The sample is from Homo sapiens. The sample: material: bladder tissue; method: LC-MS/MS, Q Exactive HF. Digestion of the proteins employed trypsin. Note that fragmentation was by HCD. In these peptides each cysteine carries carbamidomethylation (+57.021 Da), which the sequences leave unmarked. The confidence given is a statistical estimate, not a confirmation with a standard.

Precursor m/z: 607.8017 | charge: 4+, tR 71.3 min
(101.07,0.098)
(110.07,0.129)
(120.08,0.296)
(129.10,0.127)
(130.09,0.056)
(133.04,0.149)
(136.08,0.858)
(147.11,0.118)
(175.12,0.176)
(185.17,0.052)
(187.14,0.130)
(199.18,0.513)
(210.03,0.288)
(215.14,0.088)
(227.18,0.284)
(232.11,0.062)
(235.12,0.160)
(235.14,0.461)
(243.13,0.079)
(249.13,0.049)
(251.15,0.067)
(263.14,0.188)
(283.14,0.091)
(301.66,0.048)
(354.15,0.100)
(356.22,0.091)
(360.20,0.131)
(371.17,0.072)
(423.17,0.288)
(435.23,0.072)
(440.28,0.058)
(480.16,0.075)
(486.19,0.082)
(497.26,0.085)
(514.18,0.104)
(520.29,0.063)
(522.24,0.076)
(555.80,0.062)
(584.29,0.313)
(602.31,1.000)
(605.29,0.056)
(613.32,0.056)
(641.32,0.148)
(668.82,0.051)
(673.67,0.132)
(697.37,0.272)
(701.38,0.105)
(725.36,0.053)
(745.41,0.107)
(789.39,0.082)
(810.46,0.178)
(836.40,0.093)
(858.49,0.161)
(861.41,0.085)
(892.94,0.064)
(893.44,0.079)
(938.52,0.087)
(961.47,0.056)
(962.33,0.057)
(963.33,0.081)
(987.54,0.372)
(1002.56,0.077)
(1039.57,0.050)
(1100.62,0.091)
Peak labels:
101.07 Q immonium
110.07 H immonium
120.08 F immonium
133.04 C(cam) immonium
136.08 Y immonium
175.12 y1
199.18 int(LL-CO)
227.18 int(LL)
235.12 int(PH)
235.14 a2
249.13 y4(2+)
251.15 int(HL)
263.14 b2
360.20 y3
435.23 int(PHLS)
497.26 y4
520.29 y9(2+)
555.80 y10(2+)
584.29 y5
613.32 y11(2+)
641.32 y17(3+)
673.67 y18(3+)
697.37 y6
810.46 y7
836.40 y15(2+)
892.94 y16(2+)
893.44 y16(2+)+i
938.52 y8
961.47 y17(2+)
1039.57 y9
What it could be:
- VYFPHLSACQDATQLLSHGQR	99%
Modified residues: only the fixed ones
Elemental formula: C106H162N32O32S
Precursor mass error: +1.0 ppm
Intensity explained: 55%
Protein match: Hemoglobin subunit mu (HBM, Q6B0K9)
Position in protein: 41-61
Taxon: Homo sapiens
Observed mass: 2427.178 Da